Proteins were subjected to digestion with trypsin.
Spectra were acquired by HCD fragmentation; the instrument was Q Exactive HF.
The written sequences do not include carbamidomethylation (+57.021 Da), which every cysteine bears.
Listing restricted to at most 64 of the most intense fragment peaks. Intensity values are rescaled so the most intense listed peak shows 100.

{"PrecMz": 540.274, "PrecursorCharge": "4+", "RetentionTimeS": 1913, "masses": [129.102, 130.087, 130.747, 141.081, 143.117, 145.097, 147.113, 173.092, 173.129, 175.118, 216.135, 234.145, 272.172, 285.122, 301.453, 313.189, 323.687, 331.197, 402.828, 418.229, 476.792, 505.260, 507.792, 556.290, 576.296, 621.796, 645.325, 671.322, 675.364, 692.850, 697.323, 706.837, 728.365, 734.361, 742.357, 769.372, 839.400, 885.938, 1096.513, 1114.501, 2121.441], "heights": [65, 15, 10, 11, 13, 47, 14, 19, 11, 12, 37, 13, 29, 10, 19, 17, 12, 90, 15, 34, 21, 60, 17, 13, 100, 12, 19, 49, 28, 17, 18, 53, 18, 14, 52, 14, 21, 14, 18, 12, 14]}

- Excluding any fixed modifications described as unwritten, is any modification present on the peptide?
  No modifications to list.

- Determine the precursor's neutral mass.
  The expression (m/z − 1.00728) × 4 evaluates to 2157.067 Da.

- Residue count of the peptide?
  It has 23 residues.

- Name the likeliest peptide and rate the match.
  TASKGEAAGERPGEAAVASSPSK [99%]

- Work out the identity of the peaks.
  y6+ 576.296; y3+ 331.197; y1-H2O+ 129.102; y5+ 505.260; b15++ 706.837; b16++ 742.357; b14++ 671.322; a2+ 145.097; y2-H2O+ 216.135; y4+ 418.229; y7+ 675.364; b2+ 173.092; b7+ 645.325; y3-H2O+ 313.189; y1-NH3+ 130.087; y19++ 885.938; y1+ 147.113; y2+ 234.145

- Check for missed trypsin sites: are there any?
  Missed after K4; count 1.

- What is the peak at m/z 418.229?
  The peak at m/z 418.229 is y4+: the last 4 residues (SPSK), charge 1+.

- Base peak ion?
  m/z 576.296 is due to y6+, that is, the last 6 residues (ASSPSK), charge 1+.